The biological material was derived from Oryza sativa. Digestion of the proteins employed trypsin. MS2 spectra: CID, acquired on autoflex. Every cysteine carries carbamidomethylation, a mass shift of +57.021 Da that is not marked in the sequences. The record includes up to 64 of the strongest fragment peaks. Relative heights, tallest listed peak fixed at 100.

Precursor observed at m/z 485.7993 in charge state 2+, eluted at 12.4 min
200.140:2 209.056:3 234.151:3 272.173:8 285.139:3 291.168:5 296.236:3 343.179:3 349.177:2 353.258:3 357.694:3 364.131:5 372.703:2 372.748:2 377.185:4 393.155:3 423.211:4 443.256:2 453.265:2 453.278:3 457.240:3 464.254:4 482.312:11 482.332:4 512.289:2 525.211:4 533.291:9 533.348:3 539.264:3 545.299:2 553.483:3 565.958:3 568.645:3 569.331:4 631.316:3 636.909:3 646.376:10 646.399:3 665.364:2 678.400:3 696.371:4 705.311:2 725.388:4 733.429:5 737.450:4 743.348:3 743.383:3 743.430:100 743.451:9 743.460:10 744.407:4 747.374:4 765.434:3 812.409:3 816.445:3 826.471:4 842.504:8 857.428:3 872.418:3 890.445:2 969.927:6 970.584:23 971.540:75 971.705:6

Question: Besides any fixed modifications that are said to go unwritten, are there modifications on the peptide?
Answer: No.

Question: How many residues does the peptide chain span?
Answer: Residue count: 9.

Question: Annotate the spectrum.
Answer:
291.168	y(3)+
533.291	y(5)+
646.376	y(6)+
737.450	b(7)+
743.430	y(7)+
842.504	y(8)+

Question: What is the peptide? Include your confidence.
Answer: {"KVPIEIGSK": "firm"}

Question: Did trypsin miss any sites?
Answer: The sequence shows 1: after K1.

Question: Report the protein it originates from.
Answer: Small ribosomal subunit protein uS7cz/uS7cy (rps7-A, P0C491), residues 87 to 95 (not unique: other genes encoding it, 3).

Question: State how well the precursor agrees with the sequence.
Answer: By calculation the m/z is 485.8002, which means an error of -1.9 ppm.

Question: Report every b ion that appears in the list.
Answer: b7.